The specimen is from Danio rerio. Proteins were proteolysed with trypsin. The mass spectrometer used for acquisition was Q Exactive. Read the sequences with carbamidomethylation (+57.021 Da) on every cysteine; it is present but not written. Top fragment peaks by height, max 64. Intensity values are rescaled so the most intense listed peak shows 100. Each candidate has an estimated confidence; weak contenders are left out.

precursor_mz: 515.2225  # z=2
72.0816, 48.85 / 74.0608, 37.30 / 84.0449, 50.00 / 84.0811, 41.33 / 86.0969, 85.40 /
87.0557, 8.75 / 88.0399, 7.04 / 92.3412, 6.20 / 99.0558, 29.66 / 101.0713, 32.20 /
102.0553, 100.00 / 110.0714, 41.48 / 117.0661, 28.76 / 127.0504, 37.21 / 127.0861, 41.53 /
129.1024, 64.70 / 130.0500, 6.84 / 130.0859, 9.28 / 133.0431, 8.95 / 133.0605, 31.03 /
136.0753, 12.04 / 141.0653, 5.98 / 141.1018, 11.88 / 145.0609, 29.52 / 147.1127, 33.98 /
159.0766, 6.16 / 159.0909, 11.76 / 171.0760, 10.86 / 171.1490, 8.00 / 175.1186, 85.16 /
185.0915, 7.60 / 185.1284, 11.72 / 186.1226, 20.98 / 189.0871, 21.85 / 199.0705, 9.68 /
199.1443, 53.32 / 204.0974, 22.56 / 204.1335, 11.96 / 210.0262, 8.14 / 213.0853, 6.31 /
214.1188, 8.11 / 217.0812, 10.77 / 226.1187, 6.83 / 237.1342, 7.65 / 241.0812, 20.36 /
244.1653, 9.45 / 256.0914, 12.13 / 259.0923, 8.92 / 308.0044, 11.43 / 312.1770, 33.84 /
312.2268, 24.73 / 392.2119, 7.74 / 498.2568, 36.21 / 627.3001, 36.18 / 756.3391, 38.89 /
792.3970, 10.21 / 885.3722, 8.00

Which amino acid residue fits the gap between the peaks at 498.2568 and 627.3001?
The match is glutamate (E): gap 129.0433, residue mass 129.0426.

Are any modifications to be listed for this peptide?
No.

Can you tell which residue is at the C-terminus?
Arginine, R.

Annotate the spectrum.
* 175.1186 = y_1
* 312.1770 = y_2
* 498.2568 = y_3
* 627.3001 = y_4
* 756.3391 = y_5
* 885.3722 = y_6
* 145.0609 = b_2
* 127.0504 = b_2-H2O
* 256.0914 = b_3-H2O
* 117.0661 = a_2
* 84.0449 = imm. E-H2O
* 102.0553 = imm. E
* 110.0714 = imm. H
* 159.0909 = imm. W

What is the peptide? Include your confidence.
GSEEEWHR
Confidence in the match: near certain, 99%

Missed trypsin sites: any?
Count: 0.

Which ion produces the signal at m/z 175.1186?
That's y_1 at m/z 175.1186, in other words the last residue (R), charge 1+.

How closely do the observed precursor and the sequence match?
Calculated m/z 515.2229 implies an error of -0.7 ppm.

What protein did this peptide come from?
Titin isoform X1 (ttn.1, A0AC58GHJ4), residues 22637 to 22644.